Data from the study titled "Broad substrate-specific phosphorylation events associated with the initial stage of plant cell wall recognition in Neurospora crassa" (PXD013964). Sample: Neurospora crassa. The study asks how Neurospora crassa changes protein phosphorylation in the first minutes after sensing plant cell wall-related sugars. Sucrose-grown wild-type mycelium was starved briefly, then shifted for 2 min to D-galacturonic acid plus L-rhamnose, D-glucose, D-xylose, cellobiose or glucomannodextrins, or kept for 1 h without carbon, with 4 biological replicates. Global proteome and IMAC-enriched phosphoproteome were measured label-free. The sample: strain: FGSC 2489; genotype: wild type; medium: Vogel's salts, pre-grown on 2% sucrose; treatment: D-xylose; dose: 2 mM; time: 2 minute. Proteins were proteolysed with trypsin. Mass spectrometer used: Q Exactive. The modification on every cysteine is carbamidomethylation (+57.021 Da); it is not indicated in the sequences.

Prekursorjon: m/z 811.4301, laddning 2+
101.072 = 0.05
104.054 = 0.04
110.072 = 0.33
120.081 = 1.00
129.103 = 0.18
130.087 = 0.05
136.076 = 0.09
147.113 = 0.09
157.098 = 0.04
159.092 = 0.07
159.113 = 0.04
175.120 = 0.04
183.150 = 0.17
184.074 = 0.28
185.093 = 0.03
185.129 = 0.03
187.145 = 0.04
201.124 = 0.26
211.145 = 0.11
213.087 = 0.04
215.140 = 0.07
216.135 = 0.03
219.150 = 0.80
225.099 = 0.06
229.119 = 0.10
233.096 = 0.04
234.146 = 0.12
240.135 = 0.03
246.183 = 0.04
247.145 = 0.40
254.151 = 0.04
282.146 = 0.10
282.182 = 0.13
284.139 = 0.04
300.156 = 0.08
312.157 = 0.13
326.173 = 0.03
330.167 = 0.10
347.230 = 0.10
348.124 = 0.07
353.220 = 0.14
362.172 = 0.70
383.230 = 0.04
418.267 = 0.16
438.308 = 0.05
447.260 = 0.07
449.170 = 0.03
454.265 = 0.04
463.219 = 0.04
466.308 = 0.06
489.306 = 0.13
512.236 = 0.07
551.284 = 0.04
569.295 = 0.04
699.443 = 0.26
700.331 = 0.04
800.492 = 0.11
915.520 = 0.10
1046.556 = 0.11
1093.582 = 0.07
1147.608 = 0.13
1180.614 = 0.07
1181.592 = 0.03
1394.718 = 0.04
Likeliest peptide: FVDITMDTPLAALSK [99%]
PTMs: none
Calculated monoisotopic mass: 1620.8433 Da
From protein: Cystathionine beta-synthase (NCU08216, Q7S3M7)
Location: 475-489
Taxon: Neurospora crassa
Neutral mass: 1620.846 Da
Stretches of unproven order: F1-V2, P9-L10
Annotation: imm(F) (120.08) | a2 (219.15) | b3 (362.17) | b2 (247.15) | y7 (699.44) | internal LS (201.12) | y1-H2O (129.10) | internal PL-CO (183.15) | y4 (418.27) | internal PLAA (353.22) | y5 (489.31) | internal DIT-H2O (312.16) | y11 (1147.61) | internal PLA (282.18) | y2 (234.15) | y8 (800.49) | internal PL (211.15) | y10 (1046.56) | internal DIT (330.17) | y9 (915.52) | y3 (347.23) | internal DI (229.12) | y1 (147.11) | internal IT (215.14) | internal TMD (348.12) | internal PLAAL (466.31) | y1-NH3 (130.09) | internal TM (233.10) | internal TPLA (383.23) | internal IT-CO (187.15) | imm(M) (104.05) | internal TMDT (449.17) | y2-H2O (216.14) | internal LA (185.13)